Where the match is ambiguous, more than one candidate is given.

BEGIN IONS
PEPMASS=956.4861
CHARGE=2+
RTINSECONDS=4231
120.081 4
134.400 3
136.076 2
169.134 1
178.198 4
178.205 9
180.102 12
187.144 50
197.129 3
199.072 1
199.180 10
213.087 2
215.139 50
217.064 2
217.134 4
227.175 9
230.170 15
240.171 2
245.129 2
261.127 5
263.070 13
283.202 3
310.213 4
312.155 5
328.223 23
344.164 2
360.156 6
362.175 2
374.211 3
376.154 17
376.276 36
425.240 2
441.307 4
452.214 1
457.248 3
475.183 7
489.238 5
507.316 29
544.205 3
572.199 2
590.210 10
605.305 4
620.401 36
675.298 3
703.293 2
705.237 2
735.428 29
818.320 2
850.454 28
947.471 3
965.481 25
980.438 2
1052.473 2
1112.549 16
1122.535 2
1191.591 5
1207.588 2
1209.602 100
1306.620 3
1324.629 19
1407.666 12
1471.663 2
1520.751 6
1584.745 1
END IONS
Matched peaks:
m/z 120.081: imm(F)
m/z 187.144: a2
m/z 197.129: b2-H2O
m/z 199.180: int(II-CO)
m/z 213.087: int(DP)
m/z 215.139: b2
m/z 217.134: int(PF-CO)
m/z 227.175: int(II)
m/z 230.170: whole tag
m/z 245.129: int(PF)
m/z 261.127: int(LM(+15.99))
m/z 263.070: int(M(+15.99)D)
m/z 310.213: b3-H2O
m/z 328.223: b3
m/z 360.156: int(DPF)
m/z 374.211: int(ILM(+15.99))
m/z 376.154: int(LM(+15.99)D)
m/z 376.276: y1
m/z 441.307: b4
m/z 475.183: int(DPFD)
m/z 489.238: int(ILM(+15.99)D)
m/z 507.316: y2
m/z 590.210: int(PFDDD)
m/z 605.305: y8++
m/z 620.401: y3
m/z 703.293: int(PFDDDL)
m/z 735.428: y4
m/z 850.454: y5
m/z 965.481: y6
m/z 1112.549: y7
m/z 1191.591: y8-H2O
m/z 1209.602: y8
m/z 1306.620: y9-H2O
m/z 1324.629: y9
m/z 1407.666: y10-CH4SO
m/z 1471.663: y10
m/z 1520.751: y11-CH4SO
m/z 1584.745: y11
Best candidate: TIILM(+15.99)DPFDDDLMK(+229.16), 0.99
Formula: C82[13C]4H139N16[15N]O27S2
Theoretical neutral mass: 1910.9572 Da
Share of listed intensity explained: 89%
Backbone bonds with an ion: 12 of 13
Organism: Mus musculus
Neutral mass: 1910.958 Da
Order not fixed by the main ion series: T1-I2

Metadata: Species sampled: Mus musculus. The sample: run type: fraction series; material: liver; genotype: Hlcs floxed; time: 24 h fasted; tmt mix: eGFP-injected control and iCre-injected Hlcs liver knockout; fraction: 18. For digestion, trypsin was used. Acquisition: HCD on Orbitrap Fusion Lumos.